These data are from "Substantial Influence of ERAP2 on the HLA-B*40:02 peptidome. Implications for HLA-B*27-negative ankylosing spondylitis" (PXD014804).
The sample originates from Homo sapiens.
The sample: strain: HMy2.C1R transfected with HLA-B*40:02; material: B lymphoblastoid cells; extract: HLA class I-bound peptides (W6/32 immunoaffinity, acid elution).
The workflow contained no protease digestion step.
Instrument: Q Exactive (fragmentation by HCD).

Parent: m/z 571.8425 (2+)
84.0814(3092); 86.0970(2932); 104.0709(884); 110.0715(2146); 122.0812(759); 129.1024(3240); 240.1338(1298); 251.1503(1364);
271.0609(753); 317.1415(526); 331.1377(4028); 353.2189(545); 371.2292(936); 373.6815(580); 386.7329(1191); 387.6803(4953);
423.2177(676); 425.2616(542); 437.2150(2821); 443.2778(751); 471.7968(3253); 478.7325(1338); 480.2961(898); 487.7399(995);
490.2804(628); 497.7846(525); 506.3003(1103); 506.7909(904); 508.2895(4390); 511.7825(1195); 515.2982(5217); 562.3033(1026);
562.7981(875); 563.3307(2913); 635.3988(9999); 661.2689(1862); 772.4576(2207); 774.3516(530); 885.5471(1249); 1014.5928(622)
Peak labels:
y3: 425.2616
y5: 635.3988
y6: 772.4576
y6^2: 386.7329
y7: 885.5471
y7^2: 443.2778
y8: 1014.5928
b3: 371.2292
b4: 508.2895
b8^2: 506.3003
b2-H2O: 240.1338
b3-H2O: 353.2189
b4-H2O: 490.2804
b8-NH3^2: 497.7846
a4: 480.2961
p-NH3^2: 563.3307
internal LH: 251.1503
imm. K-NH3: 84.0814
imm. L/I: 86.0970
imm. H: 110.0715
What it could be:
  KELHPLHRL: confident
Elemental formula: C52H87N17O12; Precursor error: -1.4 ppm; Bonds covered: 6 of 8; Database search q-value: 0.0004; Source protein: Pseudouridylate synthase RPUSD2 (RPUSD2, Q8IZ73); Location: 265-273; Neutral mass: 1141.670 Da